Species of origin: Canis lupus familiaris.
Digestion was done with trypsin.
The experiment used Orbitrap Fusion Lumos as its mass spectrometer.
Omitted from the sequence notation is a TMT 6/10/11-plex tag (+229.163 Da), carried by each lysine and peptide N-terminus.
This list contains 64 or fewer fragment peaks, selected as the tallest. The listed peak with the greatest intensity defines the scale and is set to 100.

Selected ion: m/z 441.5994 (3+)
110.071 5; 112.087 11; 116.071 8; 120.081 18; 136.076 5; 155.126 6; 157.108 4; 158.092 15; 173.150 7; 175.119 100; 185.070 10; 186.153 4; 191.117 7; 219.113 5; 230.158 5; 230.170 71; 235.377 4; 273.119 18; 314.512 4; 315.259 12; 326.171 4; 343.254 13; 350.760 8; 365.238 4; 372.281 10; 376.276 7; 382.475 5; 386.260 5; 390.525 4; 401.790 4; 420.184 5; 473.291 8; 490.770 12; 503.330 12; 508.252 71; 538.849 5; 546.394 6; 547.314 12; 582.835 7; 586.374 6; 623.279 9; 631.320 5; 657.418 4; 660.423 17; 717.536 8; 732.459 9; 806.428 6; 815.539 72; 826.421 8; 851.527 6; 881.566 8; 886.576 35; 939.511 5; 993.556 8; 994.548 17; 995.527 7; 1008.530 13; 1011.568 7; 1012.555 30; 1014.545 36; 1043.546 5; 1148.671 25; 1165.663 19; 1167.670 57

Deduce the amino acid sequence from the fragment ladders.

Given a precursor m/z of 441.5994 and a charge of 3+, the neutral mass equals 1321.776 Da.

From the C-terminus, the y series, with water plus one proton (19.018) as its origin:
y1 175.119: +156.101 = R
y(n) 508.252: +333.133 = possibly F + W, or M(+15.99) + W (order not shown)
y(n) 623.279: +115.027 = D
MH+ minus the last y ion: 699.50 = possibly K(+229.16) + L/I, after taking off the terminal +229.16 (order not shown)

Reading the b ions from the N-terminus, with a proton (1.007) as the start:
b1 343.254: +342.247 = L/I with the terminal +229.16
b3 815.539: +472.285 = possibly D + K(+229.16) (order not shown)
b4 886.576: +71.037 = A
b6 1148.671: +262.095 = possibly D + F, or M + M (order not shown)
Last b -> MH+ - H2O (whole peptide): 156.10 = R

Between the cleavages of b 343.254 and y 623.279, by the precursor mass: 357.26 = K(+229.16)

From these steps alone: LKDA[gap 262.095]R. Read L as L or I.

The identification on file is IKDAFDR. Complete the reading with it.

The gap of 262.095 is FD, calculated 262.095.
Whole peptide: calculated 1321.776 Da, measured 1321.776.

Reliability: 99%
Matched peaks:
- 112.087: imm. R-NH3
- 120.081: imm. F
- 157.108: y1-H2O
- 158.092: y1-NH3
- 175.119: y1
- 219.113: y3^2+
- 230.170: whole tag
- 273.119: y2-NH3
- 315.259: a1
- 343.254: b1
- 350.760: b2^2+
- 420.184: y3-NH3
- 473.291: internal-KD
- 490.770: y6^2+
- 508.252: y4
- 623.279: y5
- 815.539: b3
- 886.576: b4
- 1148.671: b6